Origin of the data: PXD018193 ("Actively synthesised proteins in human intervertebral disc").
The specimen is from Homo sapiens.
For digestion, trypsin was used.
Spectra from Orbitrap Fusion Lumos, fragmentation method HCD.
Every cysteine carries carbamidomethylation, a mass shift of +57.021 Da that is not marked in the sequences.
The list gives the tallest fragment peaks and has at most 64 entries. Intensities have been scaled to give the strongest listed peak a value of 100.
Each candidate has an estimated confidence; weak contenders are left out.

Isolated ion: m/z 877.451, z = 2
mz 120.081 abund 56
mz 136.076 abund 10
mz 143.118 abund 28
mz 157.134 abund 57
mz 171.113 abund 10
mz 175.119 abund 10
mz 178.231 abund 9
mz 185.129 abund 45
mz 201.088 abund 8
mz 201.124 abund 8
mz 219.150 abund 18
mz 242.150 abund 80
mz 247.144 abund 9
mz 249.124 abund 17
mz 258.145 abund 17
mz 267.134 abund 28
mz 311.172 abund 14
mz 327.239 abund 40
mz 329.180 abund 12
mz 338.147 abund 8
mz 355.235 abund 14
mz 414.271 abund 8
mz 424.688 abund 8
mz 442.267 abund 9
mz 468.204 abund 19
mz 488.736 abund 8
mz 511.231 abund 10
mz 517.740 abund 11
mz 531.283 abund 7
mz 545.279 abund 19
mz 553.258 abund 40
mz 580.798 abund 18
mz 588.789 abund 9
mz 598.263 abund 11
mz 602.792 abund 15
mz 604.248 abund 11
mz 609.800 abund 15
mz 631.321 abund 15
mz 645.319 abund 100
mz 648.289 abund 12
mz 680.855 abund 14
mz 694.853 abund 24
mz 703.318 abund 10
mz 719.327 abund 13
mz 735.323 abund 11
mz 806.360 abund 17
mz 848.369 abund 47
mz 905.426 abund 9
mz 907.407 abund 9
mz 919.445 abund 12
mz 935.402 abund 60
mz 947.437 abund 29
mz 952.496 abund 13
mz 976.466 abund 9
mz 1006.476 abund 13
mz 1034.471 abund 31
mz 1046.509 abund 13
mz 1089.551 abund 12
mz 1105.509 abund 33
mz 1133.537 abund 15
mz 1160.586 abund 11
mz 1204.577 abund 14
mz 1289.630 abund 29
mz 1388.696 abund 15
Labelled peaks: y(2) +FT at 267.134; b(2) +AL at 185.129; b(3) +G at 242.150; b(4) +I at 355.235; b(5) +S at 442.267; b(9) at 952.496; b(10) +H at 1089.551; b(10)++ at 545.279; b(11) +A at 1160.586; b(11)++ at 580.798; b(12) +E at 1289.630; b(12)++ at 645.319; b(13) +V at 1388.696; b(13)++ at 694.853; y(2)-H2O at 249.124; a(2) at 157.134; a(4) at 327.239; a(5) at 414.271; internal-LG-CO at 143.118; internal-LG at 171.113; internal-AE at 201.088; internal-IS at 201.124; internal-VF-CO at 219.150; internal-VF at 247.144; internal-GIS at 258.145; internal-EHA at 338.147; internal-PFHE at 511.231; internal-PFHEH at 648.289; internal-PFHEHA at 719.327; F immonium at 120.081
Rank 1: ALGISPFHEHAEVVFT, probability 99%
PTMs: none; Elemental formula: C82H120N20O23; Intensity explained: 56%; Protein: Transthyretin (TTR, P02766); Order not shown by the fragments: A1-L2, P6-E9, F15-T16